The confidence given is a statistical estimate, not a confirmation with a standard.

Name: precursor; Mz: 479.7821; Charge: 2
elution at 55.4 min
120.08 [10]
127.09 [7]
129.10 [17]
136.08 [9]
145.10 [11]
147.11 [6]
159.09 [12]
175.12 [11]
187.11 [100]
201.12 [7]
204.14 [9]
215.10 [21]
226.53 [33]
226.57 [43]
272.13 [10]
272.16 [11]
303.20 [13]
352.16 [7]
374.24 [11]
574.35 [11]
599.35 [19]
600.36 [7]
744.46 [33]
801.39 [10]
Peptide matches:
  DVGLSIAVGK: 0.99
Modifications: none | Mass error: +0.2 ppm | Intensity explained: 58% | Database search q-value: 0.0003 | Source protein: Beta-mannosidase B (FOMPIDRAFT_49536, S8EJV5) | Precursor neutral mass: 957.550 Da
Annotation:
y1-18: 129.10
y1: 147.11
a2: 187.11
LS internal: 201.12
y2: 204.14
b2: 215.10
b3: 272.13
SIA internal: 272.16
y3: 303.20
y4: 374.24
y6: 574.35
y8: 744.46

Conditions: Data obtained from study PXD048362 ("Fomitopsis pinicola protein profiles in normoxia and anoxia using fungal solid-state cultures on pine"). Taxon: Fomitopsis pinicola. Digestion: trypsin. Instrument of acquisition: Orbitrap Exploris 480.